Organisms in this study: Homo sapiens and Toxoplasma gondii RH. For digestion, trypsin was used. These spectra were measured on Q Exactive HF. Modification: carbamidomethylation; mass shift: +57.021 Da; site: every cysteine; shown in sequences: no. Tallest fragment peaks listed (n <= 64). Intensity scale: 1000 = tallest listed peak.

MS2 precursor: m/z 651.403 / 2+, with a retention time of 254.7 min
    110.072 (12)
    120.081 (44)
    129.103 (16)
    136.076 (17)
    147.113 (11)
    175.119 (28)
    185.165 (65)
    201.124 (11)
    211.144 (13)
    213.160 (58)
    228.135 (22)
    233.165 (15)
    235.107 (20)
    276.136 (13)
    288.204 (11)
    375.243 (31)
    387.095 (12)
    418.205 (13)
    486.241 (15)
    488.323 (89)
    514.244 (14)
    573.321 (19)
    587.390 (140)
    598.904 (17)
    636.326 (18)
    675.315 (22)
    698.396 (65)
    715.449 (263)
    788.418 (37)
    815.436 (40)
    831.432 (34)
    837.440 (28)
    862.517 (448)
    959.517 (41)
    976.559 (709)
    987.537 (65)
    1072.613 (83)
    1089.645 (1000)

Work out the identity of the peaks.
120.081 imm(F), 175.119 y1, 185.165 a2, 201.124 internal LS, 213.160 b2, 228.135 internal LN, 276.136 internal FQ, 288.204 y2, 488.323 y4, 587.390 y5, 698.396 b6-17, 715.449 y6, 862.517 y7, 976.559 y8, 1072.613 y9-17, 1089.645 y9

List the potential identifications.
LVLNFQVLSLR
Certainty: 0.99